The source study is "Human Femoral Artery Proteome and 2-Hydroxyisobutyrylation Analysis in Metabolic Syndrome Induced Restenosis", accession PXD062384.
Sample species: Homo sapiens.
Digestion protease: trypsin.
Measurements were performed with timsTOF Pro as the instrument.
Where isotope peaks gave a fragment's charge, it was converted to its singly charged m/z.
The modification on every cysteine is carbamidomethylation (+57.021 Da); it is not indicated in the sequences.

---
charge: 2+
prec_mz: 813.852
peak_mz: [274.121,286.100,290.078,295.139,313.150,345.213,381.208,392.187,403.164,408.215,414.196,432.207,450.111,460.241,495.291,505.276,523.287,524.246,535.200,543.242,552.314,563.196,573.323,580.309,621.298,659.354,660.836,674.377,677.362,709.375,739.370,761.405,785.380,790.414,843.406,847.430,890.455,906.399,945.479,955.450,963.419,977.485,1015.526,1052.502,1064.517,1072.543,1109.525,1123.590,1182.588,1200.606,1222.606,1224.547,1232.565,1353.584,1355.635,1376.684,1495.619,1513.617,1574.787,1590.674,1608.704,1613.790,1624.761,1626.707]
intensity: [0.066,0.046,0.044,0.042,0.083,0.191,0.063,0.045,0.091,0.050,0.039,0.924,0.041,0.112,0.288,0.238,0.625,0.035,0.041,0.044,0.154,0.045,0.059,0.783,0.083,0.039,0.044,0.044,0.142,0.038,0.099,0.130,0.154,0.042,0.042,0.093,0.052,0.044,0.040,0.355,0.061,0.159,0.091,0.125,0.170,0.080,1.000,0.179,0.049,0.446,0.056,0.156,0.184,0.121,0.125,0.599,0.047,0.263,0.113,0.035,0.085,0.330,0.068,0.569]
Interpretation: ICECSSESTLDPTK (prob. 99%)
PTMs: only the fixed ones; Formula: C64H107N17O28S2; Calculated mass: 1625.6913 Da; Bond coverage: 11 of 13; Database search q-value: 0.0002; Source protein: Fibrillin-1 (FBN1, P35555); Neutral mass: 1625.689 Da; Order not fixed by the main ion series: P12-K14
Ion assignments:
ion	m/z
b2+	274.121
y3+	345.213
y7++	381.208
b3+	403.164
y4+	460.241
y10-NH3++	524.246
a4+	535.200
b4+	563.196
y5+	573.323
y6+	674.377
y7+	761.405
y8+	890.455
y9+	977.485
y10+	1064.517
y11+	1224.547
y12+	1353.584
y13-H2O+	1495.619
y13+	1513.617
precursor+	1626.707